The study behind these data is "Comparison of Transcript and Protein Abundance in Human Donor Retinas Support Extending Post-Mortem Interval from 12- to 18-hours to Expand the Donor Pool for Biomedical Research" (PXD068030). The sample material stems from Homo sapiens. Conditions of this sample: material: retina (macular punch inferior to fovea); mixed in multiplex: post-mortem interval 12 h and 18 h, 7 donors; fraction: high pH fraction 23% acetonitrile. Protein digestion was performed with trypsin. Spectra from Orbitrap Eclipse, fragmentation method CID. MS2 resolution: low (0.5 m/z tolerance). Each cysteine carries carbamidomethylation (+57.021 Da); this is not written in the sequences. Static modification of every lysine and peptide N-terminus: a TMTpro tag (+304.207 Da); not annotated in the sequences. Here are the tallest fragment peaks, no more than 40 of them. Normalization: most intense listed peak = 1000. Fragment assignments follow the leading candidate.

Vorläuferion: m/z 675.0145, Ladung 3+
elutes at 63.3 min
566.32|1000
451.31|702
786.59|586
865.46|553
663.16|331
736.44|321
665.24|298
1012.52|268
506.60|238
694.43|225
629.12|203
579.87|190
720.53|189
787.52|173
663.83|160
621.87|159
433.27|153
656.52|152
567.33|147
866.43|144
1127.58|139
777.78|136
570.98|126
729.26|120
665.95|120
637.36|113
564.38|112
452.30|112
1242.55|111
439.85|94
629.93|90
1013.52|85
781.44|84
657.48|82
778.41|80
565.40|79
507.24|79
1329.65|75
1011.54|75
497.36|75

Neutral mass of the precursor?
Applying (m/z − 1.00728) × 3 yields 2022.022 Da.

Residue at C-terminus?
Lysine, written K.

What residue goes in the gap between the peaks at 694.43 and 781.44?
For a gap of 87.01, the match is serine (S), with residue mass 87.03.

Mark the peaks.
y(1) +K at 451.31, y(2) +D at 566.32, y(3) +Q at 694.43, y(4) +S at 781.44, y(6) +DD at 1011.54, y(7) 2+ +F at 579.87, b(3) +AFN at 637.36, b(4) +V at 736.44, b(5) +E at 865.46, b(6) +F at 1012.52, b(6) 2+ at 507.24, b(7) +D at 1127.58, b(7) 2+ at 564.38, b(8) +D at 1242.55, b(8) 2+ at 621.87, b(9) +S at 1329.65, b(9) 2+ at 665.24, b(10) 2+ +Q at 729.26, b(11) 2+ +D at 786.59, y(6)-H2O 2+ at 497.36, y(7)-H2O 2+ at 570.98, b(9)-H2O 2+ at 656.52, b(10)-H2O 2+ at 720.53, b(11)-H2O 2+ at 777.78, y(1)-H2O or b(5) 2+ at 433.27, y(1) isotope at 452.30, y(2) isotope at 567.33, b(5) isotope at 866.43, b(6) isotope at 1013.52

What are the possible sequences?
AFNVEFDDSQDK, probability 99%

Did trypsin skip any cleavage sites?
None.

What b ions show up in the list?
b3, b4, b5, b6, b7, b8, b9, b10 and b11.

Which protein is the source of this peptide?
Carbonic anhydrase 2 (CA2, P00918), residues 65 to 76.